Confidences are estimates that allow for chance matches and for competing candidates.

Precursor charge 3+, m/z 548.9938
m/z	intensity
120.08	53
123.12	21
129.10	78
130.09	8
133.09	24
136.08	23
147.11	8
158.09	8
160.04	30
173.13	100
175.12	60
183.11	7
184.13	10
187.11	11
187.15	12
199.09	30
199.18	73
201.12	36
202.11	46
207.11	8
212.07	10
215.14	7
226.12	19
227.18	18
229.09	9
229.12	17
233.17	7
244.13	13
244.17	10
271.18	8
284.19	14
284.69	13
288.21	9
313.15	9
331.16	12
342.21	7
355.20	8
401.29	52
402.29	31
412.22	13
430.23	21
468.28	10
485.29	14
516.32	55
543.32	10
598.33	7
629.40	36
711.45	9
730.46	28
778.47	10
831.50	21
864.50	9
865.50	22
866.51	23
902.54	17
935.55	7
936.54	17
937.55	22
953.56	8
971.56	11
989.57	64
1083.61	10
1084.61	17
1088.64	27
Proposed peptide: LLSDKVSATTLDLLR
Confidence in the match: high
Modifications: none
Precursor error: +8.4 ppm
Cleavages seen: 11 of 14
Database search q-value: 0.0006
Protein match: ATP synthase subunit b-delta (atpFH, A0R203)
Protein positions: 240-254
Order not fixed by the main ion series: S3-K5
Fragment assignments:
120.08	53	?
123.12	21	?
129.10	78	?
130.09	8	?
133.09	24	?
136.08	23	?
147.11	8	?
158.09	8	y(1)-NH3
160.04	30	?
173.13	100	?
175.12	60	y(1)
183.11	7	?
184.13	10	?
187.11	11	?
187.15	12	?
199.09	30	?
199.18	73	a(2)
201.12	36	?
202.11	46	?
207.11	8	?
212.07	10	?
215.14	7	?
226.12	19	?
227.18	18	b(2)
229.09	9	?
229.12	17	?
233.17	7	?
244.13	13	?
244.17	10	?
271.18	8	y(2)-NH3
284.19	14	?
284.69	13	?
288.21	9	y(2)
313.15	9	int SDK-H2O
331.16	12	int SDK
342.21	7	int LDL
355.20	8	?
401.29	52	y(3)
402.29	31	?
412.22	13	?
430.23	21	int SDKV
468.28	10	?
485.29	14	?
516.32	55	y(4)
543.32	10	parent-NH3+++
598.33	7	?
629.40	36	y(5)
711.45	9	?
730.46	28	y(6)
778.47	10	?
831.50	21	y(7)
864.50	9	?
865.50	22	?
866.51	23	?
902.54	17	y(8)
935.55	7	?
936.54	17	?
937.55	22	?
953.56	8	?
971.56	11	y(9)-H2O
989.57	64	y(9)
1083.61	10	?
1084.61	17	?
1088.64	27	y(10)

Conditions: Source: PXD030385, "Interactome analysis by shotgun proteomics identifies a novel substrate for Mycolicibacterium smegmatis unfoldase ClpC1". Sample source (organism): Mycolicibacterium smegmatis MC2 155. The sample: strain: MC2155; treatment: anti-FLAG co-immunoprecipitation. The proteins were cleaved with trypsin. Mass spectrometer used: Q Exactive.